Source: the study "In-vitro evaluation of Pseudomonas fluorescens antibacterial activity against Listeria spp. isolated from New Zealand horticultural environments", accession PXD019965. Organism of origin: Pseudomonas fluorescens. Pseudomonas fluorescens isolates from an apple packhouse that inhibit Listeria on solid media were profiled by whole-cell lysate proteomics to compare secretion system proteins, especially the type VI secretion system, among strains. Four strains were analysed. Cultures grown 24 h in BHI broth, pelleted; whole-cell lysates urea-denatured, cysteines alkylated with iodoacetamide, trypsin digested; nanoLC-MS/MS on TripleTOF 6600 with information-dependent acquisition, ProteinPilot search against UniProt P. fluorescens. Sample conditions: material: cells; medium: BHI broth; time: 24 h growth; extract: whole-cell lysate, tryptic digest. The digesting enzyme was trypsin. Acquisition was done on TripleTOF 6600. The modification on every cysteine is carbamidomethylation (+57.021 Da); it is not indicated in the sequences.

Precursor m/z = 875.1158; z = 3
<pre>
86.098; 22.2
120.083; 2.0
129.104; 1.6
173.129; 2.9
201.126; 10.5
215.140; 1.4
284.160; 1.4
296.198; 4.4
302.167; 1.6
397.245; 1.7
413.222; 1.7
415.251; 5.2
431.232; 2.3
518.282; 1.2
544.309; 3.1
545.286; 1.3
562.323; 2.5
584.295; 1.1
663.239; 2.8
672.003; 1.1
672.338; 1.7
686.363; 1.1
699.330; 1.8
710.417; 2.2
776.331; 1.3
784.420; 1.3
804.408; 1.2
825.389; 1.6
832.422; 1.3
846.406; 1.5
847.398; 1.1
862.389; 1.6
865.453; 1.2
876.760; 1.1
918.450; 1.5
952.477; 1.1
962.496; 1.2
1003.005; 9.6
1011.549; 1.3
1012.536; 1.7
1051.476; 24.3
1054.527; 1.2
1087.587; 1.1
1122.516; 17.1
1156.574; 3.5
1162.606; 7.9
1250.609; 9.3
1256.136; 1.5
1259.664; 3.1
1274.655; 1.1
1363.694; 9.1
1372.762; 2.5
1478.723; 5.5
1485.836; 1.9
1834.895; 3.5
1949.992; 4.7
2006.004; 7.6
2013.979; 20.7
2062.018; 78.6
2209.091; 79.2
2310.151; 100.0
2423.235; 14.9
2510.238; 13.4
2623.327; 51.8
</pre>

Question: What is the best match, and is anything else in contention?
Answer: ISITFGGINLEDIKAPECFEIEK (confidence 99%)

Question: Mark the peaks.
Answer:
mz,ion
86.10,immonium L/I
120.08,immonium F
129.10,y1-H2O
173.13,a2
201.13,b2
215.14,internal IT
296.20,b3-H2O
397.25,b4-H2O
415.25,b4
518.28,y4
544.31,b5-H2O
562.32,b5
776.33,internal PECFEI
825.39,y6
1003.01,y17++
1051.48,y8
1122.52,y9
1250.61,y10
1363.69,y11
1478.72,y12
1834.90,y15
2062.02,y18
2209.09,y19
2310.15,y20
2423.24,y21
2510.24,y22
2623.33,p

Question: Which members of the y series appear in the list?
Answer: y4, y6, y8, y9, y10, y11, y12, y15, y17, y18, y19, y20, y21 and y22.

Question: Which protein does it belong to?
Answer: NADP-dependent malic enzyme (E4T65_09105, A0A4Y9THL5), residues 125 to 147 (shared; other genes: 8).